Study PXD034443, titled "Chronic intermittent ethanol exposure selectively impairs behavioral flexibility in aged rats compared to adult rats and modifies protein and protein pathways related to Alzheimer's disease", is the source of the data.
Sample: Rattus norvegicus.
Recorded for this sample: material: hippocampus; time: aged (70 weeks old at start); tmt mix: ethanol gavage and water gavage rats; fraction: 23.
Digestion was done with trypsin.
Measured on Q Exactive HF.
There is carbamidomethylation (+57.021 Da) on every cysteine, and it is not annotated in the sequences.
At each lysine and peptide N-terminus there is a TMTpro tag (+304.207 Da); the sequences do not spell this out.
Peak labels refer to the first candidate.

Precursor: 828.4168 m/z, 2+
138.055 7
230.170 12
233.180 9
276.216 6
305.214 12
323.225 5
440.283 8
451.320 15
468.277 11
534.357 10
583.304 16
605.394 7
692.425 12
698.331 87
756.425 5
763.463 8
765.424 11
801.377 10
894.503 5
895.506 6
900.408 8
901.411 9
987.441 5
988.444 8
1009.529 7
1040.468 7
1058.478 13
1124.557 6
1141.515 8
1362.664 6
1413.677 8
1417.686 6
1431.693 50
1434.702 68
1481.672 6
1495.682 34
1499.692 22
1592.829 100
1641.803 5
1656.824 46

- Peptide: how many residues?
  Number of residues: 9.

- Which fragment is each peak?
  698.33: b3; 583.30: b2; 451.32: y1; 1058.48: b7; 305.21: whole tag; 692.43: y4-CH4SO; 468.28: b1; 534.36: y2-CH4SO; 763.46: y5-CH4SO; 440.28: a1; 900.41: b5; 1141.52: b8-CH4SO; 1040.47: b7-H2O; 1009.53: y7-CH4SO; 605.39: y3-CH4SO; 1124.56: y8-CH4SO; 987.44: b6; 756.43: y4; 894.50: y6-CH4SO

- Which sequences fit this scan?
  YDDMASAM[+15.9949]K, almost certain, 99%

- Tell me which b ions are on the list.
  b1, b2, b3, b5, b6 and b7.

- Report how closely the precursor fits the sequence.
  m/z calculated: 828.4169. Resulting error: -0.1 ppm.